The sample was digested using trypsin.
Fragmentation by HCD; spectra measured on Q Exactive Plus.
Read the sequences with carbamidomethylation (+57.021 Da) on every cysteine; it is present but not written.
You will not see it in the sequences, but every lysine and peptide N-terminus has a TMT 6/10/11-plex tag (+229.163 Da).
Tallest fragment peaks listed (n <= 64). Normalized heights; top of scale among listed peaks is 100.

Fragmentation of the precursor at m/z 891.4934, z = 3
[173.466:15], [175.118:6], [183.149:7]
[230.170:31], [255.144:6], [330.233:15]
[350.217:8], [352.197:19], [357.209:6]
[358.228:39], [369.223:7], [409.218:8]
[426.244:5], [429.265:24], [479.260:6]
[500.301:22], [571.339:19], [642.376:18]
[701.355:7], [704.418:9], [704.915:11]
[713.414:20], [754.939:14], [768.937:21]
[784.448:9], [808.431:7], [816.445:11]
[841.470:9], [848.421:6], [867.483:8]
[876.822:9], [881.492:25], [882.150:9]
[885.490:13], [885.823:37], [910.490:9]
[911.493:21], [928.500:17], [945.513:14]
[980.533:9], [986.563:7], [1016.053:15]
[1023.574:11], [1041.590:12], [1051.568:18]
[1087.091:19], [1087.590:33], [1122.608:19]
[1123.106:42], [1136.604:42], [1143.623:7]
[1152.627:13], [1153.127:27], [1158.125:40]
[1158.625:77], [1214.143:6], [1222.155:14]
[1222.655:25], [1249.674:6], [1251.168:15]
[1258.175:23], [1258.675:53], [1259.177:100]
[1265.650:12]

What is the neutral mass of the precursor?
2671.458 Da = 3 × (m/z − 1.00728).

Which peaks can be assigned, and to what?
175.12 = y1 +R; 369.22 = y3 +PP; 426.24 = y4 +G; 701.36 = y7 +STS; 911.49 = y9 +PI; 1136.60 = y11 +PQ; 1265.65 = y12 +E; 816.45 = y15++ +PIR; 980.53 = y19++; 1016.05 = y20++ +A; 1051.57 = y21++ +A; 1087.09 = y22++ +A; 1122.61 = y23++ +A; 1158.13 = y24++ +A; 358.23 = b1 +Q; 429.27 = b2 +A; 500.30 = b3 +A; 571.34 = b4 +A; 642.38 = b5 +A; 713.41 = b6 +A; 784.45 = b7 +A; 841.47 = b8 +G; 928.50 = b9 +S; 1041.59 = b10 +L; 704.42 = b13++ +PIR; 768.94 = b14++ +E; 881.49 = b16++ +PQ; 986.56 = b18++ +PI; 1152.63 = b22++; 1249.67 = b24++ +PP; 255.14 = y2-NH3; 352.20 = y3-NH3; 409.22 = y4-NH3; 910.49 = b9-H2O; 1023.57 = b10-H2O; 1143.62 = b22-H2O++; 330.23 = a1; 885.49 = prec-H2O+++; 885.82 = prec-NH3+++; 230.17 = cleaved tag; 704.92 = b13++ isotope; 1087.59 = y22++ isotope; 1123.11 = y23++ isotope; 1153.13 = b22++ isotope; 1158.63 = y24++ isotope

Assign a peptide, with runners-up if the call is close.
{"QAAAAAAGSLPIREPQPISTSGPPR": "99%"}

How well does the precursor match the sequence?
The calculated value is m/z 891.4942, and the resulting error is -0.9 ppm.

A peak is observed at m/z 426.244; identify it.
The ion observed at m/z 426.244 is y4. It represents the last 4 residues (GPPR), charge 1+.